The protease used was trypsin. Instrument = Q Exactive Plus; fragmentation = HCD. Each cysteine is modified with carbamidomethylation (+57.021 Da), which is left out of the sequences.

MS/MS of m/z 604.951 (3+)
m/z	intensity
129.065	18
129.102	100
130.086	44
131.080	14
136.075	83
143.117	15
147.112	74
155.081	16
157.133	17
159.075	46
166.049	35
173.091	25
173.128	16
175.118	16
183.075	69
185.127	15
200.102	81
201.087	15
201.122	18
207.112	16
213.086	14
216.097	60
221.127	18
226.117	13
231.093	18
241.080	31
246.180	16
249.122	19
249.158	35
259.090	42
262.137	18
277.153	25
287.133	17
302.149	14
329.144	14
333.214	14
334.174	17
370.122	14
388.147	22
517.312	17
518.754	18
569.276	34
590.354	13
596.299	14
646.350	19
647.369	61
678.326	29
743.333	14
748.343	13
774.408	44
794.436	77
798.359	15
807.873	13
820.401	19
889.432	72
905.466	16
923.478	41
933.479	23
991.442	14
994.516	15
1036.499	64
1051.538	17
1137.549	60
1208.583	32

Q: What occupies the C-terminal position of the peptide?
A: Lysine, K.

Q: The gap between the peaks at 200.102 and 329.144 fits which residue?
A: The two peaks differ by 129.042; this matches glutamate (E), residue mass 129.043.

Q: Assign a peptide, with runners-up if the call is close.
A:
- AQEEFATFDQERVDK | 99%

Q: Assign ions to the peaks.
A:
m/z 129.102: y1-H2O
m/z 130.086: y1-NH3
m/z 147.112: y1
m/z 183.075: b2-NH3
m/z 200.102: b2
m/z 262.137: y2
m/z 329.144: b3
m/z 518.754: y8^2
m/z 569.276: y9^2
m/z 646.350: y5
m/z 678.326: y11^2
m/z 774.408: y6
m/z 798.359: y13-H2O^2
m/z 889.432: y7
m/z 1036.499: y8
m/z 1137.549: y9
m/z 1208.583: y10

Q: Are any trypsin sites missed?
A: 1 (after R12).

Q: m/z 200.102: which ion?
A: m/z 200.102 is due to b2, that is, the first 2 residues (AQ), charge 1+.

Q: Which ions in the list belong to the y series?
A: y1, y2, y5, y6, y7, y8, y9, y10 and y11.

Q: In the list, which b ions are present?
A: b2 and b3.